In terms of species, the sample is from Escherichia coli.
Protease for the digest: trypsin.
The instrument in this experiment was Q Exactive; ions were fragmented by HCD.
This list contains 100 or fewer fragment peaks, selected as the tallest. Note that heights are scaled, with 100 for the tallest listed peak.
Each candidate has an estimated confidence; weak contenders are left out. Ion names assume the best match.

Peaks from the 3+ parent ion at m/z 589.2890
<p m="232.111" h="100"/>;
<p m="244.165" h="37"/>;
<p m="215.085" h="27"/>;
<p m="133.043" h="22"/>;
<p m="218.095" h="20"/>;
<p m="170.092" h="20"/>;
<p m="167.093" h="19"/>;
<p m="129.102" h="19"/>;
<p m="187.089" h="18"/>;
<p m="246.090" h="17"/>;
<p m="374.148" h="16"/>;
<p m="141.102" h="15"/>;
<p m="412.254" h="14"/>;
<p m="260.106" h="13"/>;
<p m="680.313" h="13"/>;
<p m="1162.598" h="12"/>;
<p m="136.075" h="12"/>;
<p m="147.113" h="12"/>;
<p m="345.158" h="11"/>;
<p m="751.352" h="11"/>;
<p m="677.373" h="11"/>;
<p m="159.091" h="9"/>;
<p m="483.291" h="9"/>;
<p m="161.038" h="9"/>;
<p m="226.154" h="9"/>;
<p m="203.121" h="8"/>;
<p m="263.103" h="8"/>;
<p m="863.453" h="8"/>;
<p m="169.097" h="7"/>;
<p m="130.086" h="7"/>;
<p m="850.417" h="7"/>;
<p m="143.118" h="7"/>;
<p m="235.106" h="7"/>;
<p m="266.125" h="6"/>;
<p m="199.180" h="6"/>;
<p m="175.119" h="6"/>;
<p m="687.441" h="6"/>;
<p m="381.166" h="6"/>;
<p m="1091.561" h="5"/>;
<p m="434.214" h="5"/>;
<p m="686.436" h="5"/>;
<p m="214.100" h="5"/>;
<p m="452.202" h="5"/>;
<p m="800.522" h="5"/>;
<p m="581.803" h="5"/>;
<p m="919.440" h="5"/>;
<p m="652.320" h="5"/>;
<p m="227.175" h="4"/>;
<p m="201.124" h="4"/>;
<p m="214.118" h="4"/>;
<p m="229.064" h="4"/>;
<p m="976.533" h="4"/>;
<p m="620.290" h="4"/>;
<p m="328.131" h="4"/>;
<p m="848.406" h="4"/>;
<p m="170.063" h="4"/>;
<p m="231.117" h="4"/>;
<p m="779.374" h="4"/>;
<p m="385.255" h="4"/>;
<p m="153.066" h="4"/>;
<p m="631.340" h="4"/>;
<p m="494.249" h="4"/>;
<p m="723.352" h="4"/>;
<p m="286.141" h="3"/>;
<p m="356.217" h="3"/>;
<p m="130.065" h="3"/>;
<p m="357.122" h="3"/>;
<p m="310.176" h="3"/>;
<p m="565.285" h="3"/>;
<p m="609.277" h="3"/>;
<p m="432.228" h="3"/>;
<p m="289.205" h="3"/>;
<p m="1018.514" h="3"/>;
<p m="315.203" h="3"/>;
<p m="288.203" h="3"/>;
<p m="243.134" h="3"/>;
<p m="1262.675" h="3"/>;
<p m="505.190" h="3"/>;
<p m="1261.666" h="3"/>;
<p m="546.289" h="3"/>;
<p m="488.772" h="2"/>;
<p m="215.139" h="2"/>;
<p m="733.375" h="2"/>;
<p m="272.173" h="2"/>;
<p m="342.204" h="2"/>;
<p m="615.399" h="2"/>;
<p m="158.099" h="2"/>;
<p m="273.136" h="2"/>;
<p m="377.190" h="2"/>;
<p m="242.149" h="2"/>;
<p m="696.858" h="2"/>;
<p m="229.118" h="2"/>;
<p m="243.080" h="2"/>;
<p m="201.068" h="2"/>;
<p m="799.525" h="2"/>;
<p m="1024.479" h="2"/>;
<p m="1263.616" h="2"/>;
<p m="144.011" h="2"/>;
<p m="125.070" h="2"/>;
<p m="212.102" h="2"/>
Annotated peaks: 129.102 y1-18; 130.086 y1-17; 133.043 a1; 141.102 int. AP-28; 147.113 y1; 159.091 immonium W; 169.097 int. AP; 201.124 int. DL-28; 203.121 int. MV-28; 214.118 int. VN; 218.095 int. NM-28; 226.154 y2-18; 229.118 int. DL; 231.117 int. MV; 232.111 a2; 242.149 y5(2+); 244.165 y2; 246.090 int. NM; 260.106 b2; 266.125 int. H(+57.02)A; 286.141 int. VAD; 315.203 y3; 345.158 int. VNM; 357.122 b3-17; 374.148 b3; 381.166 int. WH(+57.02); 412.254 y4; 432.228 y7(2+); 434.214 int. H(+57.02)APA; 452.202 int. WH(+57.02)A; 483.291 y5; 488.772 y8(2+); 494.249 int. LWH(+57.02); 505.190 b4; 546.289 y9(2+); 565.285 int. LWH(+57.02)A; 581.803 y10(2+); 609.277 int. DLWH(+57.02); 631.340 y11(2+); 677.373 y6; 696.858 y12(2+); 863.453 y7; 976.533 y8; 1091.561 y9; 1162.598 y10; 1261.666 y11; 1262.675 y11+i
Candidates, best first: {"C(+57.02)VNMVADLWH(+57.02)APAPK": "probable, 90%"}
Modified residues: carbamidomethylation on C1 and carbamidomethylation on H10
Precursor mass error: +0.7 ppm
Matched intensity: 62%
Cleavages seen: 13 of 14
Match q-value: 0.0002
Precursor neutral mass: 1764.845 Da
Order taken from the database: C1-V2